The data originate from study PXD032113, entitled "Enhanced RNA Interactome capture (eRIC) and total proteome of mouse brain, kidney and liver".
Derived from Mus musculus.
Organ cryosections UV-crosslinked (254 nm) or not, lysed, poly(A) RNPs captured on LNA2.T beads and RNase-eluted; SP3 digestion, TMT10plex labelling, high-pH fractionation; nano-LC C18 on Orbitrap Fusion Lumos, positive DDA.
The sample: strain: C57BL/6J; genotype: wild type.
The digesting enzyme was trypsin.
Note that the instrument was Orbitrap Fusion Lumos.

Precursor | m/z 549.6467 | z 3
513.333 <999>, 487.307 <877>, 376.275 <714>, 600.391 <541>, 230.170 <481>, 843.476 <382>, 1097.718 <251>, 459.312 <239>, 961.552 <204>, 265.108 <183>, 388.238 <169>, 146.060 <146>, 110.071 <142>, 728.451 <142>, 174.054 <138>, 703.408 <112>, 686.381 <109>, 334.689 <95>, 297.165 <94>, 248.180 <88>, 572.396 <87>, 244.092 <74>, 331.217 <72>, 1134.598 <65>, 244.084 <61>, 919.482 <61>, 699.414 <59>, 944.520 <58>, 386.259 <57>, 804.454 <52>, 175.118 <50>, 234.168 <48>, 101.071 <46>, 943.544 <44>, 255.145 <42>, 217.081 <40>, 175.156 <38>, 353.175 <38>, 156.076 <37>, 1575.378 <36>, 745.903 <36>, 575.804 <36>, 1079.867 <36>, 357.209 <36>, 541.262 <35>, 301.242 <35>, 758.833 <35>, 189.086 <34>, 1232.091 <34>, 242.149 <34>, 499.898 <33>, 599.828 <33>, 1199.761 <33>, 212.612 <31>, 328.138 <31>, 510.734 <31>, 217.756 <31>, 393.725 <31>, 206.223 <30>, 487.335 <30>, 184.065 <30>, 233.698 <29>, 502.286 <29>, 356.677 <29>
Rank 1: [+229.1629]-TGVIQDTW[+3.9949]HK[+229.1629]
Match probability: 90%
Other possibilities: none in contention
Modifications: a TMT 6/10/11-plex tag on the N-terminus, oxidation to kynurenine on W8 and a TMT 6/10/11-plex tag on K10; Monoisotopic mass: 1645.9194 Da; Error: -0.7 ppm; Matched intensity: 70%; Bond coverage: 9 of 9; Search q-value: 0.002; Protein match: Ribosome-binding protein 1 (Rrbp1, Q99PL5); Residues: 881-890; Measured neutral mass: 1645.918 Da
Ion assignments: y2 (513.333); b3 (487.307); y1 (376.275); b4 (600.391); whole tag (230.170); b6 (843.476); a3 (459.312); b2 (388.238); immonium H (110.071); b5 (728.451); y3 (703.408); y3-NH3 (686.381); a4 (572.396); int. QD (244.092); b1 (331.217); b8 (1134.598); y5 (919.482); b7 (944.520); y4 (804.454); immonium Q (101.071); int. DT (217.081); int. DT-CO (189.086); int. IQ (242.149); int. W[+3.9949]H (328.138); y4-H2O++ (393.725)